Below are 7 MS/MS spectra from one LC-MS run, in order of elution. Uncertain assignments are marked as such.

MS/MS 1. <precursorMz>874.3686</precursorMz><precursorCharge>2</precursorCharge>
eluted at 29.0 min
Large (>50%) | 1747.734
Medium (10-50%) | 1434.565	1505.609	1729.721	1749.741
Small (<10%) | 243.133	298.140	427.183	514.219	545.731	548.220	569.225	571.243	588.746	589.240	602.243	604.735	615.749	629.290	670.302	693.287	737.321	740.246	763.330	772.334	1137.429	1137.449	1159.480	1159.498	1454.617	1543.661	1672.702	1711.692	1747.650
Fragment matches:
y6: 589.24
y12: 1137.43
y15 +PEA: 1434.57
y16 +A: 1505.61
b2 +EL: 243.13
b12: 1159.50
b16: 1543.66
b17 +E: 1672.70
y6-H2O: 571.24
b15-H2O: 1454.62
precursor: 1747.73
internal APE: 298.14
Possible sequences:
1) ELAPEAPAAEAAPESAEG + a calcium ion in place of two protons (+37.947 Da) (site open) - 0.40

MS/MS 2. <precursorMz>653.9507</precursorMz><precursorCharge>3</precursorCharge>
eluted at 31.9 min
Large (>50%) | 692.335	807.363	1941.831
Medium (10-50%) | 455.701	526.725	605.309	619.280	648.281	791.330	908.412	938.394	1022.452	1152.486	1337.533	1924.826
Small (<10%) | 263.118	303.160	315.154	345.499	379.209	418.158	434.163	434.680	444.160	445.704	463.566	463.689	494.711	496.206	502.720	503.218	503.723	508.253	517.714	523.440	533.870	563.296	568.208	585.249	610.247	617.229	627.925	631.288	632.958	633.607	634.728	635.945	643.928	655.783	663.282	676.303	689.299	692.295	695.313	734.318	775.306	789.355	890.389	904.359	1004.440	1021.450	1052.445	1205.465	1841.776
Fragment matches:
y3 +FGR: 379.21
y4 +E: 508.25
y5 +P: 605.31
y5++: 303.16
y6 +S: 692.34
y7 +D: 807.36
y8 +T: 908.41
y9 +N: 1022.45
b5: 619.28
b6 +D: 734.32
b7 +G: 791.33
b8 +F: 938.39
b9 +N: 1052.45
b9++: 526.73
y7-H2O: 789.36
y8-H2O: 890.39
y8-H2O++: 445.70
y9-H2O: 1004.44
y9-H2O++: 502.72
y9-NH3++: 503.22
y10-NH3: 1152.49
b9-H2O++: 517.71
b12-H2O: 1337.53
precursor-NH3+++: 648.28
internal NTDS: 418.16
Possible sequences:
1) GK[+57.0215]NDFDGFNTDSPEFGR - 0.70

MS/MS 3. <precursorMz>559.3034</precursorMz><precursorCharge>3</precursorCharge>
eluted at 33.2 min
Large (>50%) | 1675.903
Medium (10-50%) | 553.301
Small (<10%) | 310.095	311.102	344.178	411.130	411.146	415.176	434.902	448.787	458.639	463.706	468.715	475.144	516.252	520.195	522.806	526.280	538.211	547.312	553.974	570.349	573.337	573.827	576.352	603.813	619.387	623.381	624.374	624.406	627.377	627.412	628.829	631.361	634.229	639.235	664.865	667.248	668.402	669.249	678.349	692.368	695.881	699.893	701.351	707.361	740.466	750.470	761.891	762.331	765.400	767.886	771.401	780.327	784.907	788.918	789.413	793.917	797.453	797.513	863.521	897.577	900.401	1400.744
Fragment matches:
y6: 740.47
y7 +G: 797.51
y8++ +V: 448.79
y11++ +VEI: 619.39
y12++ +E[+23.9581]: 695.88
y14++ +GE: 788.92
y14+++: 526.28
b5: 538.21
b6 +E: 667.25
b7 +I: 780.33
b14++: 765.40
b5-H2O: 520.20
b7-H2O: 762.33
b13-H2O++: 692.37
precursor-H2O+++: 553.30
precursor: 1675.90
y14++ M+1: 789.41
Possible sequences:
1) VGEEVEIVGIRPVQK with an aluminium ion in place of three protons (+23.958 Da) (unlocalised) - 0.90
Protein: Elongation factor Tu (tufA, Q99QM0)

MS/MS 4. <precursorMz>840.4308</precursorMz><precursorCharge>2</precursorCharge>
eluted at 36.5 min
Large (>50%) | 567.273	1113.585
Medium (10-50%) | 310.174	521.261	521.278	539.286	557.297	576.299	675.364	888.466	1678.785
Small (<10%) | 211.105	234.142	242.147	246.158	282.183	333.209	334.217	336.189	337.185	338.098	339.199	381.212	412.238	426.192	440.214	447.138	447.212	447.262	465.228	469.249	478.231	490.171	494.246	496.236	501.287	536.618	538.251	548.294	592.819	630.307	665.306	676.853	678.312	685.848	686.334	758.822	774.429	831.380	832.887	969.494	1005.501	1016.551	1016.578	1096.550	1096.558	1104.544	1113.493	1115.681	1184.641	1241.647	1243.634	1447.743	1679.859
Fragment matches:
y2 +SK: 234.14
y3 +V: 333.21
y4 +N: 447.26
y5 +E: 576.30
y6 +V: 675.36
y7 +V: 774.43
y8 +N: 888.47
y9 +Q: 1016.55
y10 +P: 1113.59
y10++: 557.30
y11 +A: 1184.64
y11++: 592.82
y12 +G: 1241.65
y13++ +E: 685.85
b2 +D[-18.0106]L: 211.11
b3 +V: 310.17
b5 +EG: 496.24
b6 +A: 567.27
b10: 1005.50
y10-NH3: 1096.56
y10-H2O++: 548.29
y13-H2O++: 676.85
b5-H2O: 478.23
a3: 282.18
precursor: 1679.86
Possible sequences:
1) D[-18.0106]LVEGAPQNVVENVSK - 0.85
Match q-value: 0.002; Protein: Large ribosomal subunit protein bL12 (rplL, B8GZW2)

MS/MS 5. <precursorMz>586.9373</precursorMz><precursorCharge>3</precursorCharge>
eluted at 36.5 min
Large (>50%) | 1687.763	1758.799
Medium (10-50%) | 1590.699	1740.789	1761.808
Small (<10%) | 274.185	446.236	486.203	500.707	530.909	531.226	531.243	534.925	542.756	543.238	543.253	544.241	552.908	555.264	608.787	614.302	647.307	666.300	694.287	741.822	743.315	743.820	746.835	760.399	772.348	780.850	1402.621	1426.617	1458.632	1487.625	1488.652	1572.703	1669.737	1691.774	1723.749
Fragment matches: -
Possible sequences: unidentified

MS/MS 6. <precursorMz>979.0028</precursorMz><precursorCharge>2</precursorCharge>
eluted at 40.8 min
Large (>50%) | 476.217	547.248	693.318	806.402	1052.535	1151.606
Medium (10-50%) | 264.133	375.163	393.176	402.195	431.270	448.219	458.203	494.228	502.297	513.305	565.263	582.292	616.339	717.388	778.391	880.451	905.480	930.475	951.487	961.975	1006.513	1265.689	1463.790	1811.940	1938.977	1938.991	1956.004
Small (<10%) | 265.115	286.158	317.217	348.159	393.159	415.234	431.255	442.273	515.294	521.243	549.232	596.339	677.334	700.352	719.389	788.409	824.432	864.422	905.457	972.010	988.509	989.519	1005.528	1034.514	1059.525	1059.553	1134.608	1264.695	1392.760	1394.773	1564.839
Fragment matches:
y3 +LGK: 317.22
y4 +N: 431.26
y5 +A: 502.30
y6 +N: 616.34
y7 +T: 717.39
y8 +Y: 880.45
y9 +A: 951.49
y10 +T: 1052.54
y11 +V: 1151.61
y12 +L: 1264.70
y13 +Q: 1392.76
y14 +A: 1463.79
y15 +T: 1564.84
b3 +[+57.0215]-AYT: 393.18
b4 +T: 494.23
b5 +A: 565.26
b6 +Q: 693.32
b7 +L: 806.40
b8 +V: 905.48
b9 +T: 1006.51
y7-NH3: 700.35
y10-H2O: 1034.51
y16-H2O++: 824.43
b3-H2O: 375.16
b4-H2O: 476.22
b5-H2O: 547.25
b9-H2O: 988.51
b10-H2O: 1059.55
a2: 264.13
internal TTAQ: 402.20
Possible sequences:
1) [+57.0215]-AYTTAQLVTAYTNANLGK - 0.75

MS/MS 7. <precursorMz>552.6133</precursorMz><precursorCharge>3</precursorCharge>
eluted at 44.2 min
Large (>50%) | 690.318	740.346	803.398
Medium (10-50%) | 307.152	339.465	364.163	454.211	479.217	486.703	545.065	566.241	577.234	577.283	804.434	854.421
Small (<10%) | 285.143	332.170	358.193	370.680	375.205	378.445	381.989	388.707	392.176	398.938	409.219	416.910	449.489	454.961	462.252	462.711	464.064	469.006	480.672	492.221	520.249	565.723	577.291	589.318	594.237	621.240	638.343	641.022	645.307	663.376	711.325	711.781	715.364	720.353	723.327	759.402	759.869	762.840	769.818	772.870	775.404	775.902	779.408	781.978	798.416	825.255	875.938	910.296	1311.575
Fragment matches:
y4: 462.25
y5 +D: 577.28
y6 +Y: 740.35
y6++: 370.68
b6: 577.23
b7 +L: 690.32
b8 +I: 803.40
y6-NH3: 723.33
a8: 775.40
Possible sequences:
1) DN[-17.0265]GLHGLIIYDDLSK - 0.35

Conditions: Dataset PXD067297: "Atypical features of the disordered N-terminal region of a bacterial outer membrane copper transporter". Origin (species): Caulobacter vibrioides NA1000. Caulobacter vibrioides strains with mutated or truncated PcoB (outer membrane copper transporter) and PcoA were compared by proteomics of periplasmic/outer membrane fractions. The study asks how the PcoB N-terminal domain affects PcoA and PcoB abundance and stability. Experimental condition: strain: NA1000; medium: PYE. The peptides come from proteins digested with trypsin. Analysis was carried out on timsTOF Pro.